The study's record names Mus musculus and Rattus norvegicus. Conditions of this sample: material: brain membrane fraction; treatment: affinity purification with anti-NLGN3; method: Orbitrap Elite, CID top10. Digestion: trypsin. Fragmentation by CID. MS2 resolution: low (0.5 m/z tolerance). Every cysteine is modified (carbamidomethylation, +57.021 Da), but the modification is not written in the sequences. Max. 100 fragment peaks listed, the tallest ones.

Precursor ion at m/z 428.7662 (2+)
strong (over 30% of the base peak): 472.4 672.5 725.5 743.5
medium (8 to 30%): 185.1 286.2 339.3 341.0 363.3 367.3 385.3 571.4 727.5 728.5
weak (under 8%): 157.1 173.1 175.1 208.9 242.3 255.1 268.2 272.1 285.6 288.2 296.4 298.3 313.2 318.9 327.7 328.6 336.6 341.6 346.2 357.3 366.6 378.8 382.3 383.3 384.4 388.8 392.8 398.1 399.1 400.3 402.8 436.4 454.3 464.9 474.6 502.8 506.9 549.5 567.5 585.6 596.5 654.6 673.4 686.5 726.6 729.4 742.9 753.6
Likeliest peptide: LAK[+27.9949]LLDR (85%)
PTMs: formylation on K3 | Monoisotopic mass: 855.5178 Da | Precursor mass error: +0.1 ppm | Share of listed intensity explained: 42% | Bonds covered: 5 of 6 | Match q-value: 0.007 | Observed mass: 855.518 Da
Ion assignments: y(5) (672.5), y(6) (743.5), b(2) (185.1), y(3)-H2O (385.3), b(3) (341.0), y(6)-H2O++ (363.3), y(2)-H2O (272.1), b(4) (454.3), b(5) (567.5), y(5) M+1 (673.4)